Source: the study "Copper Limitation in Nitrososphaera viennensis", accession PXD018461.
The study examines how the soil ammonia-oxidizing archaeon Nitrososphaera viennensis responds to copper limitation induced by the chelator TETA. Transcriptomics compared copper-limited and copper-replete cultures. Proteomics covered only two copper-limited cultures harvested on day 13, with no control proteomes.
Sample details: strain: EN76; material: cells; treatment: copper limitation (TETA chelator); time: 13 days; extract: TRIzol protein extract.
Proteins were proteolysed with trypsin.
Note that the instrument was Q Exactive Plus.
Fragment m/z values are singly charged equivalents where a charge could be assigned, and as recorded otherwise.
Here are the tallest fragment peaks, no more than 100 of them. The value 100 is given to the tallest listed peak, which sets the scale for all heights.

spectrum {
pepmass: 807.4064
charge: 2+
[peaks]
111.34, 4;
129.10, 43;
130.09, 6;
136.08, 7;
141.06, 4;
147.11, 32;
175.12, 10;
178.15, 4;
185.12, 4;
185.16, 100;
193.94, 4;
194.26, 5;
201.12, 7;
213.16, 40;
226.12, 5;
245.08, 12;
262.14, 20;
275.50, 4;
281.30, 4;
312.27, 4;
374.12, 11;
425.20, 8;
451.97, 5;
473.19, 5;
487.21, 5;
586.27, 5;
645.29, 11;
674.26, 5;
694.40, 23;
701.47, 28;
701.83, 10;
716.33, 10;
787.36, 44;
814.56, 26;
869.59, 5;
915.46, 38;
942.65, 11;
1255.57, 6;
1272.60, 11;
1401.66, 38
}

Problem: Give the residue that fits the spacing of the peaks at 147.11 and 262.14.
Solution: The interval measures 115.03 and matches aspartate (D), residue mass 115.03.

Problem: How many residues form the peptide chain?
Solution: 14 amino acid residues.

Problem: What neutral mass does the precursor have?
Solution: 1612.798 Da, which is the difference m/z − 1.00728 multiplied by 2.

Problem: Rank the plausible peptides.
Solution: IVEDELKAAGYYDK (confidence 0.99)

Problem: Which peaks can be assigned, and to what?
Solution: a2+ (185.16), y7+ (787.36), y1-H2O+ (129.10), b2+ (213.16), y12+ (1401.66), y8+ (915.46), y1+ (147.11), y2+ (262.14), int ED (245.08), y5+ (645.29), y11+ (1272.60), int EDE (374.12), y6+ (716.33), y3+ (425.20), imm Y (136.08), y1-NH3+ (130.09), y11-NH3+ (1255.57), int VEDE (473.19), b5+ (586.27)